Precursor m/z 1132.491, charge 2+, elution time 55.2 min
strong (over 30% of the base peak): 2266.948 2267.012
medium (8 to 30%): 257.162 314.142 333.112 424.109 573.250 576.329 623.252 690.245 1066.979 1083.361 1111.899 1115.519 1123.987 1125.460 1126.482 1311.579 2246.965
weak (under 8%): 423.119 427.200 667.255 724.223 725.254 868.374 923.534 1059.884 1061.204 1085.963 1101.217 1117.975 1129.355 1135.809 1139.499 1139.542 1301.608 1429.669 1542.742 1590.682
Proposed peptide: MMC[Carbamidomethyl]LNGQQGEQTYM[Oxidation]STLQK (0.90)
Elemental formula: C91H150N26O33S4 | Calculated mass: 2262.9741 Da | Explained intensity: 17% | Bonds covered: 5 of 18 | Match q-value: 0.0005 | Protein match: Heat shock protein HslJ (SAMN05444388_102316, A0A1M5IZ63) | Stretches of unproven order: M2-C3, L4-Q7, G9-M14, S15-K19
Labelled peaks: 1123.99 [parent-NH3^2] | 257.16 [y2-H2O] | 576.33 [y5] | 690.25 [b6-NH3] | 1066.98 [y18^2] | 1301.61 [y11] | 423.12 [b3] | 1429.67 [y12]

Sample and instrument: Sampled organism(s): Flavobacterium johnsoniae. Experimental condition: medium: CYE medium. Digestion was done with trypsin. Mass spectrometer used: timsTOF Pro.